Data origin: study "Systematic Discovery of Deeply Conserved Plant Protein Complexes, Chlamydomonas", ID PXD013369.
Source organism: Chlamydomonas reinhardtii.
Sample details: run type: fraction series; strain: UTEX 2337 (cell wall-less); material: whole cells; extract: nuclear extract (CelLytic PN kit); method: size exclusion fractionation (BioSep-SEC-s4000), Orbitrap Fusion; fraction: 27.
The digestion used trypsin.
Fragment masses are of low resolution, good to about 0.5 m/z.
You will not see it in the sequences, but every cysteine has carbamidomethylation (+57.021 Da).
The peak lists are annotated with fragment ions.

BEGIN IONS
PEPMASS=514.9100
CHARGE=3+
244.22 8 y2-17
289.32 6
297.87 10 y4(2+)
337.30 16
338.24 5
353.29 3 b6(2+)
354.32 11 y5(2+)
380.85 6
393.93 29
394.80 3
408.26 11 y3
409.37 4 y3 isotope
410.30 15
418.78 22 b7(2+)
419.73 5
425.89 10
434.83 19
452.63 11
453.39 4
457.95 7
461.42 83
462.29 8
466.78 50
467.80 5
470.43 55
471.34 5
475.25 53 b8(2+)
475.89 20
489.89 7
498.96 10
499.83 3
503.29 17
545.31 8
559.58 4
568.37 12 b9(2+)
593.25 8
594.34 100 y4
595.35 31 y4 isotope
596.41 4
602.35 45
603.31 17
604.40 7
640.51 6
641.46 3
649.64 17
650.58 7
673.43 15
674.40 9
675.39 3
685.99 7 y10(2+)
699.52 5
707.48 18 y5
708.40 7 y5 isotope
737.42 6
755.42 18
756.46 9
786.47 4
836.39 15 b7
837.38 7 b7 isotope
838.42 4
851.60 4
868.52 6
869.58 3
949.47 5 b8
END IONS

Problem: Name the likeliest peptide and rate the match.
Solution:
1. GDDRFNMIWFNK 99%

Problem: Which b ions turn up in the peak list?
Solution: b6, b7, b8 and b9.

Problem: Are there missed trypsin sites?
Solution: 1, located after R4.

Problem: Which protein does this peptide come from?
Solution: Uncharacterized protein (CHLRE_07g346850v5, A0A2K3DKZ1), residues 121 to 132.